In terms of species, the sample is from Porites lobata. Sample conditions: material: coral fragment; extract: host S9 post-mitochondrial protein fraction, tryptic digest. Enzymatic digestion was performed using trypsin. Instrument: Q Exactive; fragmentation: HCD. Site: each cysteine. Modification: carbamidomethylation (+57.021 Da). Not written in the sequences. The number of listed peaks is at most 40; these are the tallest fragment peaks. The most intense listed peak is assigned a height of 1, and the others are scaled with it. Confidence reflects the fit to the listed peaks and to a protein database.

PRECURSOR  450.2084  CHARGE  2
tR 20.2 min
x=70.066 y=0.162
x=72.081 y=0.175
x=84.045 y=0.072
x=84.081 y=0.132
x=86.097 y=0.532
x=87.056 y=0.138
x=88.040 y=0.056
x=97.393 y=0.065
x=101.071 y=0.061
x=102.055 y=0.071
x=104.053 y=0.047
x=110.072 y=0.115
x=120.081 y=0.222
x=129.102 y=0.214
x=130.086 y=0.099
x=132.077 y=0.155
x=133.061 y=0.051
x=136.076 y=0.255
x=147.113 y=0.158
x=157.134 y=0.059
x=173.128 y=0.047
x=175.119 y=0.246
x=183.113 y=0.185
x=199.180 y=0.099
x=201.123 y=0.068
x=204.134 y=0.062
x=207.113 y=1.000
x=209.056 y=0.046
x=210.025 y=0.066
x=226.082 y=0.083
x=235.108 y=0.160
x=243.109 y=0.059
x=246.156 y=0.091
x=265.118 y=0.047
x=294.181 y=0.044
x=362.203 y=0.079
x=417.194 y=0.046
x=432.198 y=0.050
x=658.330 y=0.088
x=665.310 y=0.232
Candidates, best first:
  SFSTDGTGK | almost certain
PTMs: none; Monoisotopic mass: 898.4032 Da; Precursor mass error: -1.1 ppm; Intensity explained: 43%; Backbone bonds with an ion: 4 of 8; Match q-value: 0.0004; Species: Porites lobata; Precursor neutral mass: 898.402 Da
Peaks accounted for:
ion	m/z
a2	207.113
y7	665.310
imm F	120.081
y1-H2O	129.102
b2	235.108
y1	147.113
imm K-NH3	84.081
y1-NH3	130.086
y4	362.203
y2	204.134
imm D	88.040